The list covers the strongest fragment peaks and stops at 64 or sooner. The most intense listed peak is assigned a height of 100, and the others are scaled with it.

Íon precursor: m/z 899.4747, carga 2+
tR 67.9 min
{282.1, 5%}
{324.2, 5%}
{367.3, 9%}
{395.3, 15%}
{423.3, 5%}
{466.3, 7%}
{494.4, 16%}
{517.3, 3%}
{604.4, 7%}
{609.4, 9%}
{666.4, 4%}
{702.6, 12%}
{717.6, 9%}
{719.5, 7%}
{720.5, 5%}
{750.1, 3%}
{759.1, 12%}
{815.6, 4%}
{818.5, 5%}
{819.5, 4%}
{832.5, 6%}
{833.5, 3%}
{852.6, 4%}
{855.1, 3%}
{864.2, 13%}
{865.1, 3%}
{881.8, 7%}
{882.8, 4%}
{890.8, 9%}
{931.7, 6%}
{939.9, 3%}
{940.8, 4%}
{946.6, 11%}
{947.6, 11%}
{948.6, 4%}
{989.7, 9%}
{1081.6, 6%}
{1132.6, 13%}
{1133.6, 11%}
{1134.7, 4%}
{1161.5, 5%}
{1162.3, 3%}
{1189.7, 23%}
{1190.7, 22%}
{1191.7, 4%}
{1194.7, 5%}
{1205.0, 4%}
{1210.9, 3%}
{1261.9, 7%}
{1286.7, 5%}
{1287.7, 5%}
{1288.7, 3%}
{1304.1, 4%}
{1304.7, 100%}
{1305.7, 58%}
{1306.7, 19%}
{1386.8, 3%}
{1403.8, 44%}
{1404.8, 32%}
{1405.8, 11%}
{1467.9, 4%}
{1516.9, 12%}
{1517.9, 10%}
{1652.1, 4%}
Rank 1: APIIVN[+0.9840]GWNDLSADAIK (confidence 99%)
Chemical formula: C81H128N20O26 | Precursor error: +2.2 ppm | Share of listed intensity explained: 71% | Bond coverage: 13 of 16 | Organism: Clostridioides difficile | Observed mass: 1796.935 Da | Order not shown by the fragments: P2-I3, A13-D14, A15-I16
Fragment ions:
517.3  y5+
604.4  y6+
717.6  y7+
832.5  y8+
946.6  y9+
1132.6  y10+
1189.7  y11+
1304.7  y12+
1403.8  y13+
702.6  y13++
1516.9  y14+
759.1  y14++
864.2  y16++
395.3  b4+
494.4  b5+
609.4  b6+
666.4  b7+
852.6  b8+
1081.6  b10+
1194.7  b11+
1467.9  b14+
1652.1  b16+
1286.7  y12-H2O+
1386.8  y13-NH3+
367.3  a4+
466.3  a5+
890.8  parent-H2O++
833.5  y8+ 13C
1133.6  y10+ 13C
1305.7  y12+ 13C
1404.8  y13+ 13C
1517.9  y14+ 13C

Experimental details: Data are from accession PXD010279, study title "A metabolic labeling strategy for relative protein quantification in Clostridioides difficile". Sample organism: Clostridioides difficile 630. Digested with trypsin. Peptides were fragmented with CID and the spectra were recorded on LTQ Orbitrap Velos. The fragment scans are low resolution (about ±0.5 m/z).